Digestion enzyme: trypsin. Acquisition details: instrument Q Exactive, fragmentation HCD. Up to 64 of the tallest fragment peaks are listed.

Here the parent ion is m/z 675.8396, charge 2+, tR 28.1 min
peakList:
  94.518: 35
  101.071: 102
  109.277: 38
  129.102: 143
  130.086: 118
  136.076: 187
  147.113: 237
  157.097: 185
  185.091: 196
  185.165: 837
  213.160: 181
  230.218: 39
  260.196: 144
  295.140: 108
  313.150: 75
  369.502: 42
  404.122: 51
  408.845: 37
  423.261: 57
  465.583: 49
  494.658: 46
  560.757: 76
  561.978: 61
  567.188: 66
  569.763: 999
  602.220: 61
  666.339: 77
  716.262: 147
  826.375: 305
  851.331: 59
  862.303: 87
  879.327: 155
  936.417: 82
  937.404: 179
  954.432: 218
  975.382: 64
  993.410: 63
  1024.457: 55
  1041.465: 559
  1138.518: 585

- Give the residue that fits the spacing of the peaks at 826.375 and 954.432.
  Peak-to-peak difference 128.057; matches glutamine (Q), residue mass 128.059.

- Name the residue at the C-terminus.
  K, that is, lysine.

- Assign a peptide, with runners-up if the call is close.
  VIPSQC(+57.02)ENYIK (prob. 0.99)

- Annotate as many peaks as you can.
  147.113: y1, 260.196: y2, 423.261: y3, 666.339: y5, 826.375: y6, 954.432: y7, 1041.465: y8, 1138.518: y9, 569.763: y9^2+, 213.160: b2, 129.102: y1-H2O, 130.086: y1-NH3, 936.417: y7-H2O, 937.404: y7-NH3, 560.757: y9-H2O^2+, 185.165: a2, 157.097: internal-PS-CO, 185.091: internal-PS, 295.140: internal-PSQ-H2O, 313.150: internal-PSQ, 404.122: internal-C(+57.02)EN, 567.188: internal-C(+57.02)ENY, 602.220: internal-PSQC(+57.02)E, 716.262: internal-PSQC(+57.02)EN, 101.071: Q immonium, 136.076: Y immonium